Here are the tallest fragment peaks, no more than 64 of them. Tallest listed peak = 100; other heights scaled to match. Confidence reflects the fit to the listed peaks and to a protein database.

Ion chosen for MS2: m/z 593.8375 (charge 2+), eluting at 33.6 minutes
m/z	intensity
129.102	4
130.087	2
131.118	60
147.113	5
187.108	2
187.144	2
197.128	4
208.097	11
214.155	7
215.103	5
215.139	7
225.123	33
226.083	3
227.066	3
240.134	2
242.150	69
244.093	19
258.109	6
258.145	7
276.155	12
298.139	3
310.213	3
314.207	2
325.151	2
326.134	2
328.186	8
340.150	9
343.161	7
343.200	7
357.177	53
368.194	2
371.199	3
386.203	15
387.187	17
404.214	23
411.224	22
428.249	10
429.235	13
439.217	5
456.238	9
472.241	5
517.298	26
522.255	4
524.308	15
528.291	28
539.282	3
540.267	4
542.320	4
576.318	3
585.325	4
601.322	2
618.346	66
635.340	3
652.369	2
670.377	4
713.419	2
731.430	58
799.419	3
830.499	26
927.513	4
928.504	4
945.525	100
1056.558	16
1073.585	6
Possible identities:
1) LQDVITLQEK | 99%
Modified residues: none; Elemental formula: C52H91N13O18; Explained intensity: 80%; Bonds covered: 9 of 9
Matched peaks: 147.11 y1, 276.16 y2, 404.21 y3, 517.30 y4, 618.35 y5, 731.43 y6, 830.50 y7, 945.53 y8, 1073.59 y9, 242.15 b2, 357.18 b3, 670.38 b6, 129.10 y1-H2O, 130.09 y1-NH3, 258.15 y2-H2O, 386.20 y3-H2O, 387.19 y3-NH3, 601.32 y5-NH3, 713.42 y6-H2O, 927.51 y8-H2O, 928.50 y8-NH3, 1056.56 y9-NH3, 528.29 y9-H2O++, 225.12 b2-NH3, 340.15 b3-NH3, 439.22 b4-NH3, 652.37 b6-H2O, 214.16 a2, 585.33 prec-NH3++, 187.11 internal DV-CO, 187.14 internal IT-CO, 197.13 internal IT-H2O, 215.10 internal DV, 215.14 internal IT, 244.09 internal QD, 258.11 internal QE, 314.21 internal VIT, 328.19 internal DVI, 343.16 internal QDV, 343.20 internal TLQ, 429.24 internal DVIT, 472.24 internal TLQE

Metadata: Sample details: run type: standard. For these spectra the fragmentation method was HCD. Origin: chemical peptide synthesis.